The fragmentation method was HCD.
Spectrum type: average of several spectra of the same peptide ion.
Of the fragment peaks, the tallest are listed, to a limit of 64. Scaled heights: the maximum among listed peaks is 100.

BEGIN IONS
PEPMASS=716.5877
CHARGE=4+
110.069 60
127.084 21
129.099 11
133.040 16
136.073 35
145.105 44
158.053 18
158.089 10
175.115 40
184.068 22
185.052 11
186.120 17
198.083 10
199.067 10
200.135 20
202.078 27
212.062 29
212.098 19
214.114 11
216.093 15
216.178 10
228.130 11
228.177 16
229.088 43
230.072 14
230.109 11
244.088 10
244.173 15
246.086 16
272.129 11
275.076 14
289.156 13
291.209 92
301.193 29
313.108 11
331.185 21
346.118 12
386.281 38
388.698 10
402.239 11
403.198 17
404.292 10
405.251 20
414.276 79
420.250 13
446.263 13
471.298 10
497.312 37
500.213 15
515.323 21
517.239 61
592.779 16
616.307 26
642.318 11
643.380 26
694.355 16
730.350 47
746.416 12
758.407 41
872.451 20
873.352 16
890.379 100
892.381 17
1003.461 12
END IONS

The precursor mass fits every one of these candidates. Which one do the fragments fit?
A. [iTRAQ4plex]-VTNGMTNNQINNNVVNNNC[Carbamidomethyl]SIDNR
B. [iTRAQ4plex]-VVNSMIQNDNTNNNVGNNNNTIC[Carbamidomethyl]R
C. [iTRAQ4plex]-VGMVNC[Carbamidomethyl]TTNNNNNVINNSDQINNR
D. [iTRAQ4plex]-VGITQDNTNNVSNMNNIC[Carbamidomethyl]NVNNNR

Candidate D. Matched b and y ions: 3 for A, 2 for B, 5 for C and 15 for D.

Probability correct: 0.99
Peak assignments:
ion	m/z
imm C(cam)	133.040
cleaved tag	145.105
y1-NH3	158.089
y1	175.115
int. SN-H2O	184.068
int. NV-CO	186.120
int. NT-H2O	198.083
int. NI-CO	200.135
int. SN	202.078
int. TQ-H2O	212.098
int. NV	214.114
int. NT	216.093
a1	216.178
int. NI	228.130
int. NN	229.088
int. DN	230.072
int. TQ	230.109
int. QD	244.088
b1	244.173
int. NM	246.086
y2-NH3	272.129
int. C[Carbamidomethyl]N	275.076
y2	289.156
b2	301.193
a3	386.281
y3	403.198
b3	414.276
b4-H2O	497.312
y4-NH3	500.213
b4	515.323
y4	517.239
y5	616.307
b5	643.380
y6	730.350
b6	758.407
b7	872.451
y7-NH3	873.352
y7	890.379
y8	1003.461